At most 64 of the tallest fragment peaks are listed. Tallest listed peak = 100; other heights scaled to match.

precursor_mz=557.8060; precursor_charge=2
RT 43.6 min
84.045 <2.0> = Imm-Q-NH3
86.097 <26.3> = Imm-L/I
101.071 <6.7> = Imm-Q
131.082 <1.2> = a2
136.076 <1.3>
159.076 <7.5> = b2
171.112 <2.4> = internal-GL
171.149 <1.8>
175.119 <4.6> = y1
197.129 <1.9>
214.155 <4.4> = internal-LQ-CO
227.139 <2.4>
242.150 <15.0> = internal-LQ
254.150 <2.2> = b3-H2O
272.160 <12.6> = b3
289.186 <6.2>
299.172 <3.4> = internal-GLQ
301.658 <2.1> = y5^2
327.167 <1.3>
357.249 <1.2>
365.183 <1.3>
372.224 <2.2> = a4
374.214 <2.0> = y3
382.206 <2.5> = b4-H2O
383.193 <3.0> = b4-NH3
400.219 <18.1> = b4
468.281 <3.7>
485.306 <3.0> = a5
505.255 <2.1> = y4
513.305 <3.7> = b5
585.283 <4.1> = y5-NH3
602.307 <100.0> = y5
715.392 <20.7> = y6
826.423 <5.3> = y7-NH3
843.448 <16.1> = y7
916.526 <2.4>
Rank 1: TGLQIPMAQR (0.99)
Calculated mass: 1113.5965 Da
Precursor error: +0.9 ppm
Matched intensity: 92%
Bonds covered: 7 of 9
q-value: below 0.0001
From protein: Calcineurin-like phosphoesterase domain-containing protein (SMACR_01344, A0A8S8ZXE6)
Position in protein: 163-172
Precursor neutral mass: 1113.597 Da
Stretches of unproven order: T1-G2, A8-Q9

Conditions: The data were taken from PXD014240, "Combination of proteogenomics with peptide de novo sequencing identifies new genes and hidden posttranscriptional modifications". The specimen is from Sordaria macrospora. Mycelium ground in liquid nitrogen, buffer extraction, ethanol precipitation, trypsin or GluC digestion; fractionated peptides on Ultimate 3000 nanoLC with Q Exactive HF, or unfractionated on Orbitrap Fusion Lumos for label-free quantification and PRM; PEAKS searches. Conditions of this sample: strain: R19027 (wild type); genotype: wild type; genome: PRJNA391581; material: mycelium; time: 7 days; medium: BMM liquid medium; method: trypsin digestion, pH 8. Peptides were produced with trypsin as the protease.